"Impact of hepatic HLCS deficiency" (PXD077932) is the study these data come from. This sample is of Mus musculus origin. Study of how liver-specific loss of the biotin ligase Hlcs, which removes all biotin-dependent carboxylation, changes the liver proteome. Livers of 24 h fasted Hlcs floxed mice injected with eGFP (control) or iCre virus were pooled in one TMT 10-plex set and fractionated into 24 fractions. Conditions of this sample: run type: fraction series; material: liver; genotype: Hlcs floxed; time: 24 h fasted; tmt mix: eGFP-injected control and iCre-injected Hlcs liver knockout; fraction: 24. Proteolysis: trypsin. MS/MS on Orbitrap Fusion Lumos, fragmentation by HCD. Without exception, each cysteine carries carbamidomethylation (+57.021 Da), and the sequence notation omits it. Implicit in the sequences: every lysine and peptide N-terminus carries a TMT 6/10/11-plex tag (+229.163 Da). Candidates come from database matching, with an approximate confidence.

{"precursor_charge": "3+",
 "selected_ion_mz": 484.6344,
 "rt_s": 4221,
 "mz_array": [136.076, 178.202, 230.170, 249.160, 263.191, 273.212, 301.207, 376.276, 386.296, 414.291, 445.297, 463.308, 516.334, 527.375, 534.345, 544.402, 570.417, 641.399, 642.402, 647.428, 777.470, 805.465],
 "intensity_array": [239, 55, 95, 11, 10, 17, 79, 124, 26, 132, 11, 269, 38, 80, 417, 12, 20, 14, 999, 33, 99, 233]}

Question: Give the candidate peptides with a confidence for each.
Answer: AILN[Deamidated]YIASK
Match probability: 99%

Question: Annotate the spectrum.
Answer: 642.402: b4, 534.345: y3, 463.308: y2, 136.076: imm. Y, 805.465: b5, 414.291: b2, 376.276: y1, 777.470: a5, 230.170: whole tag, 527.375: b3, 301.207: b1, 516.334: y3-H2O, 647.428: y4, 386.296: a2, 273.212: a1, 445.297: y2-H2O

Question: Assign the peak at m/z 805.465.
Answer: m/z 805.465 = b5; the first 5 residues (AILNY), charge 1+.